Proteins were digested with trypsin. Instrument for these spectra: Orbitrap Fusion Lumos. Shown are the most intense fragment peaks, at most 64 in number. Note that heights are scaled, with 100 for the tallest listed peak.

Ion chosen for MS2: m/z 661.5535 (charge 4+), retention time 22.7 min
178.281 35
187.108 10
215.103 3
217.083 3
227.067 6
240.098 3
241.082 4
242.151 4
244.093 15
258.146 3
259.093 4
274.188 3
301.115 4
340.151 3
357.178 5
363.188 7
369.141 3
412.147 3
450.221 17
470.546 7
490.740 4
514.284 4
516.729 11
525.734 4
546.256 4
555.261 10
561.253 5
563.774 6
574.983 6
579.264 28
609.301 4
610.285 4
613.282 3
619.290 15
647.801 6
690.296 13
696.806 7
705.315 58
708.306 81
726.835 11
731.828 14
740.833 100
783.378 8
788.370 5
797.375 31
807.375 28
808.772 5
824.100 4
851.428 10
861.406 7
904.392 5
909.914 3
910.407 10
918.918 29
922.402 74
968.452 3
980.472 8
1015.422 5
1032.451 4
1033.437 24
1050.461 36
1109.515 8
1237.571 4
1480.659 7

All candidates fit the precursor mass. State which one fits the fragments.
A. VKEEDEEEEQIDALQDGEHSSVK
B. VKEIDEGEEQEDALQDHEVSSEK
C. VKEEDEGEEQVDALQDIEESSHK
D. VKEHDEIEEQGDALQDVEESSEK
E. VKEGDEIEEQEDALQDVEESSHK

D, namely VKEHDEIEEQGDALQDVEESSEK. Per candidate, the matched b and y ions number 0 for A, 3 for B, 0 for C, 25 for D and 1 for E.

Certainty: 99%
Marked peaks: 740.833 is b13++; 708.306 is y6; 922.402 is y8; 705.315 is b12++; 1050.461 is y9; 797.375 is b14++; 918.918 is b16++; 807.375 is y7; 579.264 is y5; 1033.437 is y9-NH3; 450.221 is y4; 244.093 is QD internal; 619.290 is b10++; 731.828 is b13-H2O++; 690.296 is y6-H2O; 516.729 is y9-H2O++; 851.428 is b7; 910.407 is b16-NH3++; 187.108 is DV-CO internal; 555.261 is b9++; 1109.515 is b9; 980.472 is b8; 470.546 is b12+++; 861.406 is b15++; 696.806 is b12-NH3++; 363.188 is y3; 1480.659 is b13; 647.801 is b11++; 561.253 is y5-H2O; 904.392 is y8-H2O; 788.370 is b14-H2O++; 357.178 is LQD internal; 1237.571 is b10; 610.285 is b10-H2O++; 609.301 is b5; 259.093 is EE internal; 525.734 is y9++; 546.256 is b9-H2O++; 241.082 is EE-H2O internal; 490.740 is b8++; 1032.451 is y9-H2O; 301.115 is QGD internal; 242.151 is LQ internal; 215.103 is DV internal; 968.452 is b17++; 258.146 is y2-H2O; 217.083 is ES internal; 909.914 is b16-H2O++